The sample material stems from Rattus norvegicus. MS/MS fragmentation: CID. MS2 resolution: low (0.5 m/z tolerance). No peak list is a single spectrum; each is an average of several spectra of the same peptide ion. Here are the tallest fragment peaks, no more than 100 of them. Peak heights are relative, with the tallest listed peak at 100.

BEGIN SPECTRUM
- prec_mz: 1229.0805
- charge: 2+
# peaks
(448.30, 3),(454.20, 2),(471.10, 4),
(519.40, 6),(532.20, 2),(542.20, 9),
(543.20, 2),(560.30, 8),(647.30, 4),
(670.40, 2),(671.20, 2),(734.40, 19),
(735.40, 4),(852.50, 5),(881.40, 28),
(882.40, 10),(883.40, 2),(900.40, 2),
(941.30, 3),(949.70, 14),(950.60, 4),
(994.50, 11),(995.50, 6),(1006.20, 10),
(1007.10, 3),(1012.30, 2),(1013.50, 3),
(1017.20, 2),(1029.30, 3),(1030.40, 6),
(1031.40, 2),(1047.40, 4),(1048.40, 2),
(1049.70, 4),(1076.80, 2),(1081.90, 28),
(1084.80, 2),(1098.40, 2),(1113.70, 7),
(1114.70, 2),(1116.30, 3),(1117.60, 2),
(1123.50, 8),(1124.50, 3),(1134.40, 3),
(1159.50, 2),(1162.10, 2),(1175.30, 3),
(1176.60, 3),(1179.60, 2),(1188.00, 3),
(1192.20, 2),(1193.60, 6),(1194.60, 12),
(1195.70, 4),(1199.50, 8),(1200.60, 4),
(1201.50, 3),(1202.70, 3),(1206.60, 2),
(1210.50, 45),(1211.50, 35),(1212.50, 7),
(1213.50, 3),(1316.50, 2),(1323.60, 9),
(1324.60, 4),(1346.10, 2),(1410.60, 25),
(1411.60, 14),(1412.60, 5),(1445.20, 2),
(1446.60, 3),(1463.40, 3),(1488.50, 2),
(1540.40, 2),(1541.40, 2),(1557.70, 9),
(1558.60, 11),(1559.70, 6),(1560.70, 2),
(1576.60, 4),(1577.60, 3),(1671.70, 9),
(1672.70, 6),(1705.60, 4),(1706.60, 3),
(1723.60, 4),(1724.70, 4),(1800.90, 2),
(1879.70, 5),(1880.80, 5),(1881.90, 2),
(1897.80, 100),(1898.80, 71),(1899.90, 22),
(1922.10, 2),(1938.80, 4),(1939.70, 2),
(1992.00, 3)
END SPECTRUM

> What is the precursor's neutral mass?
Neutral mass = 2 × (m/z − 1.00728) = 2456.146 Da.

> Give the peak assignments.
448.30 (y4), 647.30 (y6 +QA), 734.40 (y7 +S), 881.40 (y8 +F), 994.50 (y9 +I), 1123.50 (y10 +E), 1210.50 (y11 +S), 1323.60 (y12 +I), 1410.60 (y13 +S), 1557.70 (y14 +F), 1671.70 (y15 +N), 1897.80 (y17 +PE), 949.70 (y17²⁺), 1006.20 (y18²⁺ +L), 560.30 (b6), 900.40 (b9 +PEN), 1047.40 (b10 +F), 1134.40 (b11 +S), 1576.60 (b15), 1723.60 (b16 +F), 1938.80 (b18 +SQ), 542.20 (b6-H2O), 1029.30 (b10-H2O), 1030.40 (b10-NH3), 1316.50 (b13-H2O), 1446.60 (b14-NH3), 1558.60 (b15-H2O), 1992.00 (b19-H2O), 532.20 (a6), 735.40 (y7 M+1), 995.50 (y9 M+1), 1031.40 (b10-NH3 M+1), 1048.40 (b10 M+1), 1124.50 (y10 M+1), 1211.50 (y11 M+1), 1324.60 (y12 M+1), 1411.60 (y13 M+1), 1577.60 (b15 M+1), 1672.70 (y15 M+1), 1724.70 (b16 M+1), 1898.80 (y17 M+1), 1939.70 (b18 M+1)

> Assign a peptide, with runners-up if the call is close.
AC(cam)GASLPENFSISEIFSQAMAAR - confident, 99%

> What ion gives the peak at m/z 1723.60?
The peak at m/z 1723.60 is the ion b16, which here means the first 16 residues (ACGASLPENFSISEIF), charge 1+.

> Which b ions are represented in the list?
b6, b9, b10, b11, b15, b16 and b18.

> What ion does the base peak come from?
m/z 1897.80: y17, the last 17 residues (PENFSISEIFSQAMAAR), charge 1+.